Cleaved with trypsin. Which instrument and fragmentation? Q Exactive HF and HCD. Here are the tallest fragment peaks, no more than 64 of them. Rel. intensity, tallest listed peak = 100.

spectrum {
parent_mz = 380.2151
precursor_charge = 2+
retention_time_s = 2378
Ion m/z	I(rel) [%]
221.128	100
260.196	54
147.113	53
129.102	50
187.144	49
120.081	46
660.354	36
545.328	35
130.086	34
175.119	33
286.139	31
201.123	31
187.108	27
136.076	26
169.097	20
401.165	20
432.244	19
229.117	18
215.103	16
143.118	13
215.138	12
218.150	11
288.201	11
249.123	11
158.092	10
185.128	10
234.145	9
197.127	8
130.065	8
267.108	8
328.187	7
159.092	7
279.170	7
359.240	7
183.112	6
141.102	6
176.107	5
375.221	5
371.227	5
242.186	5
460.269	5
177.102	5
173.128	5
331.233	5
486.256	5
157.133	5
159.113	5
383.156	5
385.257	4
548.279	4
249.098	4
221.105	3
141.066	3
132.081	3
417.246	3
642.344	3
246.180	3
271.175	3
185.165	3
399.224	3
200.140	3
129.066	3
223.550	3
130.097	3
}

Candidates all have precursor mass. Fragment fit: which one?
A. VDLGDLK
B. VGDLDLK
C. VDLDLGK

Answer A: VDLGDLK. Matched b and y fragment ions: 8 for A, 4 for B and 6 for C.

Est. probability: 99%
Peaks accounted for: 129.102 is y1-H2O | 130.086 is y1-NH3 | 147.113 is y1 | 187.108 is a2 | 215.103 is b2 | 242.186 is y2-H2O | 260.196 is y2 | 286.139 is int(DLG) | 328.187 is b3 | 375.221 is y3 | 399.224 is int(LGDL) | 401.165 is int(DLGD) | 432.244 is y4 | 545.328 is y5 | 642.344 is y6-H2O | 660.354 is y6